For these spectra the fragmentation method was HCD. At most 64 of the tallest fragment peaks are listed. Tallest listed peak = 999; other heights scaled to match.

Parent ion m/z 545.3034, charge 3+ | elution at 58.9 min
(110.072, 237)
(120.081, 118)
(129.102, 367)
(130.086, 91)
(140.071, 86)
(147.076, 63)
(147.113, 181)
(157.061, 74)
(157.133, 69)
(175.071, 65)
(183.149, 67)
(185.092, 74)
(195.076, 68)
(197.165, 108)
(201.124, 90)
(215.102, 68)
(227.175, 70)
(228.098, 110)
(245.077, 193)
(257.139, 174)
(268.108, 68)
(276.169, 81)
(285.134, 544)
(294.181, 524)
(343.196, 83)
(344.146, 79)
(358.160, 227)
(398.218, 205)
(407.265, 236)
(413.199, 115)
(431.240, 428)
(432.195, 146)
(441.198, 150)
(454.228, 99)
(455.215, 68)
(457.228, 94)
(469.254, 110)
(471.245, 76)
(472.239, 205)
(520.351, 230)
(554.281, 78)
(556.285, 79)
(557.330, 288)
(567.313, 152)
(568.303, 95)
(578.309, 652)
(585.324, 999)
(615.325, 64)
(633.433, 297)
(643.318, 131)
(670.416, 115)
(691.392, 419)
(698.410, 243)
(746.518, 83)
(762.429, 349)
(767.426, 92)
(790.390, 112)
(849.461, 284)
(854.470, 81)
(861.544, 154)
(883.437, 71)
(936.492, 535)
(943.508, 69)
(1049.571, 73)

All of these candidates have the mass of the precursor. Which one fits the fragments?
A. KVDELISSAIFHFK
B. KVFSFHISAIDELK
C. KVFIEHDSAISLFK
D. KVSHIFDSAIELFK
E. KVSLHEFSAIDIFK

(A)

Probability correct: 0.99
Ions assigned: 110.072 -> Imm-H, 120.081 -> Imm-F, 129.102 -> y1-H2O, 130.086 -> y1-NH3, 147.076 -> SS-CO internal, 147.113 -> y1, 157.061 -> SS-H2O internal, 175.071 -> SS internal, 201.124 -> IS internal, 215.102 -> VD internal, 227.175 -> LI internal, 245.077 -> DE internal, 257.139 -> FH-CO internal, 276.169 -> y2-H2O, 285.134 -> FH internal, 294.181 -> y2, 343.196 -> b3, 344.146 -> VDE internal, 358.160 -> DEL internal, 398.218 -> IFH internal, 431.240 -> y3, 454.228 -> b4-H2O, 455.215 -> b4-NH3, 457.228 -> VDEL internal, 469.254 -> AIFH internal, 471.245 -> DELI internal, 472.239 -> b4, 557.330 -> a5, 567.313 -> b5-H2O, 568.303 -> b5-NH3, 578.309 -> y4, 585.324 -> b5, 670.416 -> a6, 691.392 -> y5, 698.410 -> b6, 762.429 -> y6, 767.426 -> b7-H2O, 849.461 -> y7, 936.492 -> y8, 943.508 -> b9, 1049.571 -> y9